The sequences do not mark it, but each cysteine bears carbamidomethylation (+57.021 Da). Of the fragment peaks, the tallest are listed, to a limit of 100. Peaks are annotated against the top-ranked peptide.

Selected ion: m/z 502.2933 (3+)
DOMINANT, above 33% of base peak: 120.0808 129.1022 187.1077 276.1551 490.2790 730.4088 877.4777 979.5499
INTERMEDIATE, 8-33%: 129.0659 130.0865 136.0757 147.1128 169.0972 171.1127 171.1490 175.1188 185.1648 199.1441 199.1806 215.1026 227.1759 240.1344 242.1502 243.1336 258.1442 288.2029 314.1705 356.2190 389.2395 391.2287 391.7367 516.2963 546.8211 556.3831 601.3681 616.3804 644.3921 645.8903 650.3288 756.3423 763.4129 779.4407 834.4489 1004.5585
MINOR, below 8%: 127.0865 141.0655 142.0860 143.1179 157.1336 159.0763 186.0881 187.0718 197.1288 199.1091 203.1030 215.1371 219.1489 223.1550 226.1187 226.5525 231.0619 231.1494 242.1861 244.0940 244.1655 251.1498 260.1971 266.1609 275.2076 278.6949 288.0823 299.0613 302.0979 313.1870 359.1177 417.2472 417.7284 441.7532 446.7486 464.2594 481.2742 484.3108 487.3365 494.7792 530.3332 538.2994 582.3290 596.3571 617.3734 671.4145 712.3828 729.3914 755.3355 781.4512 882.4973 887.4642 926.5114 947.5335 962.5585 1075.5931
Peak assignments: {"y1": 175.1188, "y2": 288.2029, "y4": 516.2963, "y5": 644.3921, "y6": 781.4512, "y6++": 391.2287, "y7": 882.4973, "y7++": 441.7532, "y8": 979.5499, "y8++": 490.2790, "y9++": 546.8211, "y10++": 596.3571, "y11++": 645.8903, "b2": 215.1026, "b3": 314.1705, "y8-H2O++": 481.2742, "a2": 187.1077, "int(PTHK)": 464.2594}
Ranking:
1) DVVVIPTHKPMIR (confidence 99%)
Calculated mass: 1503.8596 Da; Precursor error: -1.0 ppm; Bond coverage: 10 of 12; Species: Fervidobacterium pennivorans; Measured neutral mass: 1503.858 Da; Termini: one end was not made by the enzyme; Order taken from the database: D1-V2, P10-M11

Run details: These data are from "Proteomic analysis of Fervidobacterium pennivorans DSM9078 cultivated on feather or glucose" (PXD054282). Sample origin: Fervidobacterium pennivorans DSM 9078. Sample conditions: strain: DSM 9078; genome: CP003260. The digesting enzyme was trypsin. Instrument for these spectra: Orbitrap Exploris 480.